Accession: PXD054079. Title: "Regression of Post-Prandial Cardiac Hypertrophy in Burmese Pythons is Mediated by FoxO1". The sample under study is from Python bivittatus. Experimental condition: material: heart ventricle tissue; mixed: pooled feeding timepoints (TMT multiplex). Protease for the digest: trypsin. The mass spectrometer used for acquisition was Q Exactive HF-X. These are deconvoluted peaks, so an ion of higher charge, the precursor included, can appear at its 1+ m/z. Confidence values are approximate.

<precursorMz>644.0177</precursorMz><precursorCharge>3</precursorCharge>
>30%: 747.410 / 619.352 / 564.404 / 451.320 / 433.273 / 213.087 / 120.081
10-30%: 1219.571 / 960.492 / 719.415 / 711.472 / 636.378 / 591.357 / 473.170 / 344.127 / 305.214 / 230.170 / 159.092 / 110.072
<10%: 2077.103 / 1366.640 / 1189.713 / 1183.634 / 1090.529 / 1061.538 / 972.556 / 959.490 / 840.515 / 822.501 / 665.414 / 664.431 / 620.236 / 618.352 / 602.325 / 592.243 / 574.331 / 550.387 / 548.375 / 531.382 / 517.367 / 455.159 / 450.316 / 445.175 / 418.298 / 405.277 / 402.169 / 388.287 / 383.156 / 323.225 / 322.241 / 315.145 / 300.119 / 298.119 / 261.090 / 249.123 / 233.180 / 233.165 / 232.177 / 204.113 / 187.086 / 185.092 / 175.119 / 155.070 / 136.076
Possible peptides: {"[TMTpro]-QWQPDMEFIK[TMTpro]": "99%"}
Formula: C77[13C]14H138N16[15N]4O23S | Calculated monoisotopic mass: 1929.0316 Da | Precursor error: -0.1 ppm | Matched intensity: 80% | Bonds covered: 8 of 9 | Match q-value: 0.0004 | Protein match: NADH dehydrogenase [ubiquinone] iron-sulfur protein 2, mitochondrial (NDUFS2, A0A9F2KV97) | Position in protein: 32-41 | Organism: Python bivittatus | Neutral mass: 1929.031 Da
Identified fragments:
451.320  y1
747.410  b3
433.273  b1
564.404  y2
213.087  PD internal
619.352  b2
120.081  Imm-F
711.472  y3
159.092  Imm-W
473.170  PDME internal
719.415  a3
344.127  PDM internal
591.357  a2
1219.571  b7
305.214  cleaved tag
960.492  b5 13C
840.515  y4
959.490  b5
261.090  ME internal
405.277  a1
315.145  WQ internal
185.092  PD-CO internal
1183.634  y7
602.325  b2-NH3
822.501  y4-H2O
1366.640  b8
1090.529  b6
620.236  PDMEF internal